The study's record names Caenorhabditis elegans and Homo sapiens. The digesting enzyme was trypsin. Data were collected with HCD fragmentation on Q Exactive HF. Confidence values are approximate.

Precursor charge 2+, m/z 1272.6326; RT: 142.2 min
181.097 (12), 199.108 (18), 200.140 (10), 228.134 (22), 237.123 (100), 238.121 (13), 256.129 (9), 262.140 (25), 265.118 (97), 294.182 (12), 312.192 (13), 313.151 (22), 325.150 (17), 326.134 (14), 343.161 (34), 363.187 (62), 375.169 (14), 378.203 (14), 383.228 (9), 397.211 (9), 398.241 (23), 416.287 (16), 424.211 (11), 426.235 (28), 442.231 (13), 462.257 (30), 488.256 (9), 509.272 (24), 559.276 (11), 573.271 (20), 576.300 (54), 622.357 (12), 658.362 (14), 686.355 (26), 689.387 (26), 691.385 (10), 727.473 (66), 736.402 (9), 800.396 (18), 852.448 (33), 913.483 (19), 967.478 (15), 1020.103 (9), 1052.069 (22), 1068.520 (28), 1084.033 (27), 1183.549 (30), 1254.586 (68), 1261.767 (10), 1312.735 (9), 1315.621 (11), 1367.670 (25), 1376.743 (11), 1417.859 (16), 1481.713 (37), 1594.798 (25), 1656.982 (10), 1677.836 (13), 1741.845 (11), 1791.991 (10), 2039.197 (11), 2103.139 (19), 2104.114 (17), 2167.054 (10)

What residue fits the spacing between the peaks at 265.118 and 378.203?
They sit 113.085 apart, and that matches leucine or isoleucine (L/I) (residue mass 113.084).

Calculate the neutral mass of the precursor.
Using (m/z − 1.00728) × 2, the mass is 2543.251 Da.

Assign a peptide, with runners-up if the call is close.
* TYLPTGGLM(ox)LNIADTDYLNVTDK - 99%

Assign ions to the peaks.
int PT-H2O: 181.097
int PT: 199.108
int LN-CO: 200.140
int LN: 228.134
a2: 237.123
int PTG-H2O: 238.121
int PTG: 256.129
y2: 262.140
b2: 265.118
int LPT-H2O: 294.182
int LPT: 312.192
int PTGG: 313.151
y3: 363.187
int M(ox)LN: 375.169
b3: 378.203
int PTGGL: 426.235
y4: 462.257
int LM(ox)LN: 488.256
y5-NH3: 559.276
int PTGGLM(ox): 573.271
b5: 576.300
y6: 689.387
y7: 852.448
y8: 967.478
y9: 1068.520
y20(2+): 1084.033
y10: 1183.549
y11: 1254.586
y12: 1367.670
y13: 1481.713
y14: 1594.798
y15-CH4SO: 1677.836
y15: 1741.845
y20: 2167.054

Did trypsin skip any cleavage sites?
The peptide contains none.